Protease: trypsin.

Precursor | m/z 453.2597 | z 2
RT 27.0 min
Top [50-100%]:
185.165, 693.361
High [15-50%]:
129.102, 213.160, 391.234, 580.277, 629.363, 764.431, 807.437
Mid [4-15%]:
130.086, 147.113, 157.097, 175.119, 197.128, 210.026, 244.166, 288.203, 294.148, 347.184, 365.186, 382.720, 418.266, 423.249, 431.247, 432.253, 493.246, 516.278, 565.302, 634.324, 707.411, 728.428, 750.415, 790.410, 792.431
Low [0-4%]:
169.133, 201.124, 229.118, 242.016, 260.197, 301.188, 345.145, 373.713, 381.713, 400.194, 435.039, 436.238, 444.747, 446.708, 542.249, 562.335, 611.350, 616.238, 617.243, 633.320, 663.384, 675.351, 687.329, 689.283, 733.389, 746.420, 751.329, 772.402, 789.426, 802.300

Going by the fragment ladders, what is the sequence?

The precursor is at m/z 453.2597, its charge is 2+, and its neutral mass is 904.505 Da.

The y ladder begins at 19.018 (water plus a proton) and is read from the C-terminus:
y1 147.113: +128.095 = K
y2 294.148: +147.035 = M(+15.99)
y3 365.186: +71.038 = A
y4 493.246: +128.060 = Q
y5 580.277: +87.031 = S
y6 693.361: +113.084 = L/I
y7 792.431: +99.070 = V
MH+ - last y ion: 113.08 = L/I

The assignment is LVLSQAM[Oxidation]K, and calculation gives its mass as 904.505 Da. The mass differences alone cannot distinguish L from I.

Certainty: firm
Annotated peaks: 693.361 -> y6 | 185.165 -> a2 | 629.363 -> y6-CH4SO | 213.160 -> b2 | 580.277 -> y5 | 129.102 -> y1-H2O | 147.113 -> y1 | 516.278 -> y5-CH4SO | 792.431 -> y7 | 365.186 -> y3 | 294.148 -> y2 | 130.086 -> y1-NH3 | 347.184 -> y6^2+ | 493.246 -> y4 | 728.428 -> y7-CH4SO | 675.351 -> y6-H2O | 201.124 -> internal LS | 444.747 -> p-NH3^2+ | 301.188 -> y3-CH4SO